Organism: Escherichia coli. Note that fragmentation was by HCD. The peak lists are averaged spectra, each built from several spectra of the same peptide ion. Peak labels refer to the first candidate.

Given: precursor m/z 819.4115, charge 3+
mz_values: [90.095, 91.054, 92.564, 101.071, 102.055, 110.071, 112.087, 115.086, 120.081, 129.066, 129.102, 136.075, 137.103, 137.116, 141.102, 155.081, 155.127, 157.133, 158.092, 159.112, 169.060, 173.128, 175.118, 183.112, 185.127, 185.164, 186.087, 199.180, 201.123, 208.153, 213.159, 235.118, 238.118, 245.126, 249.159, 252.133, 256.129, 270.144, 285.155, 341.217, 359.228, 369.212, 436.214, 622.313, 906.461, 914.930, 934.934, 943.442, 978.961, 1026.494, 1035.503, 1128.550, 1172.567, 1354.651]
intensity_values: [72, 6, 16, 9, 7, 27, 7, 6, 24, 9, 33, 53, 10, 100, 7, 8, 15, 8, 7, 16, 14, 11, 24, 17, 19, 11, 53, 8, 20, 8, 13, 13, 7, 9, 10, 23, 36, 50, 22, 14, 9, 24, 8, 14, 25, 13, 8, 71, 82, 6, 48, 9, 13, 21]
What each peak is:
175.118  y1 +R
436.214  y4 +SSS
622.313  y6 +SV
906.461  y10
1354.651  y14
914.930  y19^2
943.442  y20^2 +G
978.961  y21^2 +A
1035.503  y22^2 +L
1128.550  y24^2 +SV
201.123  b2 +IS
158.092  y1-17
245.126  y2-17
934.934  y20-17^2
1026.494  y22-18^2
183.112  b2-18
270.144  b3-18
369.212  b4-18
173.128  a2
101.071  int(AG-28)
129.066  int(AG)
157.133  int(LA-28)
185.127  int(LA)
185.164  int(VL-28)
186.087  int(AGG)
213.159  int(VL)
238.118  int(APS-18)
256.129  int(APS)
285.155  int(GGGL)
341.217  int(VLAG)
112.087  Imm-R-17
136.075  Imm-Y
Assignment: ISSVLAGGSCRAPSTYGGGLSVSSSR
P(correct): 90%
Modifications: none
Calculated monoisotopic mass: 2455.2125 Da
Explained intensity: 62%
Bond coverage: 10 of 25
Order not fixed by the main ion series: I1-S2, S3-V4, G8-A12, P13-Y16, G17-L20, S21-V22